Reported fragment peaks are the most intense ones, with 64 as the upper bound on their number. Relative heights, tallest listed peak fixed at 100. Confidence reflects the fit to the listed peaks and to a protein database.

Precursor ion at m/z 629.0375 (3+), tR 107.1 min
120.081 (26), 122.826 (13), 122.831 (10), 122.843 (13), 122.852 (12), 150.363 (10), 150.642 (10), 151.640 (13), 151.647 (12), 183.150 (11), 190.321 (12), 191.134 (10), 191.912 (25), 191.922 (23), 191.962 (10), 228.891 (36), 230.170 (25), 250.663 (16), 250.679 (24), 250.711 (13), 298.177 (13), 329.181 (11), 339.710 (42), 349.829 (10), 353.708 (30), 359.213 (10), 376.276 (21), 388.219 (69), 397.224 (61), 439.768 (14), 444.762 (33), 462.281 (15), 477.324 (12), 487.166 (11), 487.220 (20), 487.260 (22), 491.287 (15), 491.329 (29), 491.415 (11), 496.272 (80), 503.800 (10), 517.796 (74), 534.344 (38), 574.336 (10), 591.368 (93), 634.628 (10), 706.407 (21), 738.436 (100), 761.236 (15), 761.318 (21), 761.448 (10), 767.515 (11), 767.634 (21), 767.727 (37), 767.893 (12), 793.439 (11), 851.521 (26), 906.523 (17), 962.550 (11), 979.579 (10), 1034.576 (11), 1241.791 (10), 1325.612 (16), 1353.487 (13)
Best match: [TMT6plex]-EHPISIQIFGGTK[TMT6plex], 99%
Mods: a TMT 6/10/11-plex tag on the N-terminus and a TMT 6/10/11-plex tag on K13 | Precursor mass error: +1.7 ppm | Explained intensity: 56% | Backbone bonds with an ion: 11 of 12 | Protein: tRNA-dihydrouridine synthase (dusB, A0A0D6U4Q0) | Position in protein: 65-77 | Protein's organism: Lacticaseibacillus rhamnosus
Annotated peaks: {"y5": 738.436, "y4": 591.368, "b2": 496.272, "b7 2+": 517.796, "b5-H2O 2+": 388.219, "b5 2+": 397.224, "y3": 534.344, "b6-H2O 2+": 444.762, "b4 2+": 353.708, "y6": 851.521, "immonium F": 120.081, "cleaved tag": 230.170, "y1": 376.276, "b4": 706.407, "b6": 906.523, "internal PIS": 298.177, "y2": 477.324, "internal SIQ": 329.181, "y7-NH3": 962.550, "b5": 793.439, "b7": 1034.576, "y7": 979.579, "b1": 359.213, "b8 2+": 574.336}

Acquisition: This sample is of Lacticaseibacillus rhamnosus origin. Conditions of this sample: strain: BS-Pro-8 (KCTC 15876BP); material: bacterial vesicles (extracellular vesicles and cell-derived vesicles, pooled); method: TMT 6-plex, nano-LC C18, Orbitrap Exploris 480; tmt channels: extracellular vesicles and cell-derived vesicles. Digested with trypsin. The method of fragmentation was HCD.